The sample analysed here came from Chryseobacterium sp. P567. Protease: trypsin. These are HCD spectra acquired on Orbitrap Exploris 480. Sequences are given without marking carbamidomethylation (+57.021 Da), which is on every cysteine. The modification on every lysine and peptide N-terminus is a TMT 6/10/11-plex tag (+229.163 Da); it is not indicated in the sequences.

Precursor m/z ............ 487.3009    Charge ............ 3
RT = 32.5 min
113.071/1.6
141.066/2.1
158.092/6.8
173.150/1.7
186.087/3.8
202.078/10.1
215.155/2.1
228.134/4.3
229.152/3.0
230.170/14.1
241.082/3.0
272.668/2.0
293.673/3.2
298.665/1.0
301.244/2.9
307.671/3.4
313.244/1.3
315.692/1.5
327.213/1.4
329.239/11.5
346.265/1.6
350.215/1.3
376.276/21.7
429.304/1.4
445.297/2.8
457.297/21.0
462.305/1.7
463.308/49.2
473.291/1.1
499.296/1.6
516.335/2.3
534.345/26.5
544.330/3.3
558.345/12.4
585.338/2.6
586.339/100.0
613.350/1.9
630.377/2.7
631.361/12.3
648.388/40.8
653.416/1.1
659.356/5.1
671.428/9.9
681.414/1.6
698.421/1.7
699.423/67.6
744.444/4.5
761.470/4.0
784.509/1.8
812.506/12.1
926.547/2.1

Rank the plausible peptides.
VQELINASK (0.99)

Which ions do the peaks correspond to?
[(158.092, "internal NA-CO"), (186.087, "internal NA"), (228.134, "internal IN"), (230.170, "intact tag"), (301.244, "a1"), (315.692, "y4-H2O^2"), (329.239, "b1"), (376.276, "y1"), (429.304, "a2"), (445.297, "y2-H2O"), (457.297, "b2"), (463.308, "y2"), (516.335, "y3-H2O"), (534.345, "y3"), (558.345, "a3"), (586.339, "b3"), (630.377, "y4-H2O"), (631.361, "y4-NH3"), (648.388, "y4"), (671.428, "a4"), (681.414, "b4-H2O"), (699.423, "b4"), (744.444, "y5-NH3"), (761.470, "y5"), (784.509, "a5"), (812.506, "b5"), (926.547, "b6")]

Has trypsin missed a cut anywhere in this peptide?
No missed sites.

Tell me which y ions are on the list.
y1, y2, y3, y4 and y5.

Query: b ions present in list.
b1, b2, b3, b4, b5 and b6.